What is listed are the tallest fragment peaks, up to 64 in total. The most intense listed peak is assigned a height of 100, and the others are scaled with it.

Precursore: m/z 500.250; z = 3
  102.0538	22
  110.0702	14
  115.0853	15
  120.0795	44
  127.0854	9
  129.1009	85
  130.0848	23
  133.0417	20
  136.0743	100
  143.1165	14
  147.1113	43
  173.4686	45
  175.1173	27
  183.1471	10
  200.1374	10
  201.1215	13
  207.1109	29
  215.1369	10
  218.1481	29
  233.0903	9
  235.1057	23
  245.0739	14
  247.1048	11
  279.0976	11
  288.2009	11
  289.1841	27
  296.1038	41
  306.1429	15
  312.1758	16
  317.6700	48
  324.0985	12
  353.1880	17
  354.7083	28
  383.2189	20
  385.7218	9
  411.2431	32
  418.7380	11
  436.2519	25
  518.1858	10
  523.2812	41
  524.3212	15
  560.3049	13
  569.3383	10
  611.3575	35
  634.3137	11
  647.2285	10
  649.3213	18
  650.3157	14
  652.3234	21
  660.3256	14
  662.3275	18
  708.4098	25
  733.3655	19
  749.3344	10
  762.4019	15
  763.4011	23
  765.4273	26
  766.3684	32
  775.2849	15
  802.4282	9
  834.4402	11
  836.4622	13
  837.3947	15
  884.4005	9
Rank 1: C[+57.0215]YKPLANESFAAK
Match confidence: near certain
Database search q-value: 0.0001 | Species: Labeo rohita | Measured neutral mass: 1497.728 Da | Stretches of unproven order: C1-Y2, K3-L5
Fragment annotation:
  102.0538	22 = imm. E
  110.0702	14 = unknown
  115.0853	15 = unknown
  120.0795	44 = imm. F
  127.0854	9 = unknown
  129.1009	85 = y_1-H2O
  130.0848	23 = y_1-NH3
  133.0417	20 = a_1
  136.0743	100 = imm. Y
  143.1165	14 = unknown
  147.1113	43 = y_1
  173.4686	45 = unknown
  175.1173	27 = unknown
  183.1471	10 = unknown
  200.1374	10 = y_2-H2O
  201.1215	13 = y_2-NH3
  207.1109	29 = unknown
  215.1369	10 = unknown
  218.1481	29 = y_2
  233.0903	9 = unknown
  235.1057	23 = unknown
  245.0739	14 = unknown
  247.1048	11 = unknown
  279.0976	11 = unknown
  288.2009	11 = unknown
  289.1841	27 = y_3
  296.1038	41 = a_2
  306.1429	15 = int. SFA
  312.1758	16 = unknown
  317.6700	48 = unknown
  324.0985	12 = b_2
  353.1880	17 = unknown
  354.7083	28 = unknown
  383.2189	20 = unknown
  385.7218	9 = unknown
  411.2431	32 = unknown
  418.7380	11 = unknown
  436.2519	25 = y_4
  518.1858	10 = unknown
  523.2812	41 = y_5
  524.3212	15 = unknown
  560.3049	13 = unknown
  569.3383	10 = unknown
  611.3575	35 = unknown
  634.3137	11 = y_6-H2O
  647.2285	10 = unknown
  649.3213	18 = unknown
  650.3157	14 = unknown
  652.3234	21 = y_6
  660.3256	14 = unknown
  662.3275	18 = b_5
  708.4098	25 = unknown
  733.3655	19 = b_6
  749.3344	10 = y_7-NH3
  762.4019	15 = unknown
  763.4011	23 = unknown
  765.4273	26 = unknown
  766.3684	32 = y_7
  775.2849	15 = unknown
  802.4282	9 = unknown
  834.4402	11 = unknown
  836.4622	13 = unknown
  837.3947	15 = y_8
  884.4005	9 = unknown

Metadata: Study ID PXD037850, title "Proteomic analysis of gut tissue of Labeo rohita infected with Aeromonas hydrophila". The sample derives from Labeo rohita. Sample details: material: intestine tissue; treatment: vehicle (PBS injection); time: 48 hours post infection. enzyme=trypsin. Fragment spectra were generated by HCD and measured on Orbitrap Fusion.